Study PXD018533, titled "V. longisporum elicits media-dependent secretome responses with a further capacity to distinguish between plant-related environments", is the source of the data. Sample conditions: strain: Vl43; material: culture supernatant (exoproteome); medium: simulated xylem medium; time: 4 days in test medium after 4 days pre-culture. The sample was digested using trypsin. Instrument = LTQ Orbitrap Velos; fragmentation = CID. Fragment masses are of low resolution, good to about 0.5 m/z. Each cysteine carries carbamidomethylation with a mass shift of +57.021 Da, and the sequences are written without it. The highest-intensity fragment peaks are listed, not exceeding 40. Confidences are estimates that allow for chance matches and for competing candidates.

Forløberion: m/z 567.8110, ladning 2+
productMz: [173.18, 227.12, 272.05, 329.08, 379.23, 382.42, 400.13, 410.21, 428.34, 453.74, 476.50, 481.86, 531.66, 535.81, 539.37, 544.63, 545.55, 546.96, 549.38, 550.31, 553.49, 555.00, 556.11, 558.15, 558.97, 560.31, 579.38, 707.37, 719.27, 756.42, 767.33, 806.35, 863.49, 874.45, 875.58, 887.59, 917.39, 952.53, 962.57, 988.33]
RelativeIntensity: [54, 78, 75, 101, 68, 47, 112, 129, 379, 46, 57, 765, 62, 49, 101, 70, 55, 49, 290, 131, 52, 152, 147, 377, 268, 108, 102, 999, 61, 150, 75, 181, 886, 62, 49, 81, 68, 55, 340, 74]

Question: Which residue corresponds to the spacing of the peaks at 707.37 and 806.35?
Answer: The gap equals 98.98 and corresponds to valine (V), which has a residue mass of 99.07.

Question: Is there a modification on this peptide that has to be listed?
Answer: No modifications to list.

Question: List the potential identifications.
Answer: TAVGVFNDLAK (99%)

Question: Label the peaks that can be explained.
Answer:
b2: 173.18
b3: 272.05
b4: 329.08
b5-H2O: 410.21
b5: 428.34
y9 2+: 481.86
y5: 560.31
y6: 707.37
y7: 806.35
y8: 863.49
b9: 917.39
y9: 962.57
b10: 988.33

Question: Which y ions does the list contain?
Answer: y5, y6, y7, y8 and y9.

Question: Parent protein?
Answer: chitinase (BN1708_014869, A0A0G4M047), residues 1493 to 1503; the same sequence is also encoded elsewhere (other genes: 2).